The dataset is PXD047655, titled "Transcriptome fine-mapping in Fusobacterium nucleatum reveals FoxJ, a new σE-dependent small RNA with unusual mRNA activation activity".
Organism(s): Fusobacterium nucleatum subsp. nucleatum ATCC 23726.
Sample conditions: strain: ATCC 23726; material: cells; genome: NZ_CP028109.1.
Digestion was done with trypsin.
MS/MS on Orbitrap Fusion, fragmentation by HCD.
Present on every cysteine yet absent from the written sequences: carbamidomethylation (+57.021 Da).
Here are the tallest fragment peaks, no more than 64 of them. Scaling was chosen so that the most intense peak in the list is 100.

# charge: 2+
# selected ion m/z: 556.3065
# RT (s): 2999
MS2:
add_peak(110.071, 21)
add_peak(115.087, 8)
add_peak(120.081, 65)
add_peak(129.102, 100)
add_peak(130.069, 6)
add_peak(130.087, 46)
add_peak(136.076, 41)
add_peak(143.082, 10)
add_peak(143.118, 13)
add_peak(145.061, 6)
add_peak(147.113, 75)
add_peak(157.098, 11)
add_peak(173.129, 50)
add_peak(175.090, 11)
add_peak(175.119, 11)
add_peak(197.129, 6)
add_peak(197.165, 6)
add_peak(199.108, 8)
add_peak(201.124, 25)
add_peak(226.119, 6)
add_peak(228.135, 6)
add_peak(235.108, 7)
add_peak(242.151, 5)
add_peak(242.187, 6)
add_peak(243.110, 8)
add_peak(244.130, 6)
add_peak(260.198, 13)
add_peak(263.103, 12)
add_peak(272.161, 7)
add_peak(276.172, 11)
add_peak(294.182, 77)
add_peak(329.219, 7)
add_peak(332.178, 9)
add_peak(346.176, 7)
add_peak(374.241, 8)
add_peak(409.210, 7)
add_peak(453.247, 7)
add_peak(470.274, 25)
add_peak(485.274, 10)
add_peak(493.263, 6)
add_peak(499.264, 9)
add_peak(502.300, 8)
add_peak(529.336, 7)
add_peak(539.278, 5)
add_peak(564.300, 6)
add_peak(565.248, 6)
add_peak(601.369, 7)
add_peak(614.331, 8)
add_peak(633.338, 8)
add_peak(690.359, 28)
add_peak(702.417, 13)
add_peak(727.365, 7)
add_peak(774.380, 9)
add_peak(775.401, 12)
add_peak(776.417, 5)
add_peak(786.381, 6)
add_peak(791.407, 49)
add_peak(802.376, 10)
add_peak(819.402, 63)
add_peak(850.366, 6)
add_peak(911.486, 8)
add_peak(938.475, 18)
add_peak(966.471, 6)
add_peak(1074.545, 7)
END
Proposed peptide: TVALYASGTTK
Match confidence: 99%
Formula: C49H82N12O17; Calculated mass: 1110.5921 Da; Precursor error: +5.7 ppm; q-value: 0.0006; Protein match: Outer membrane autotransporter barrel domain protein (HMPREF0397_1639, D5REK4); Location: 1848-1858; Precursor neutral mass: 1110.598 Da
Fragment assignments: y1 = 147.11; y5 = 493.26; y6 = 564.30; y7 = 727.37; y9 = 911.49; b2 = 201.12; b3 = 272.16; y1-H2O = 129.10; y1-NH3 = 130.09; a2 = 173.13; imm Y = 136.08
Likely also present: MAGQHGNATVTVQNLK, charge 3, m/z 556.96; its peaks: y2 = 260.20; y3 = 374.24; y4 = 502.30; y5 = 601.37; y6 = 702.42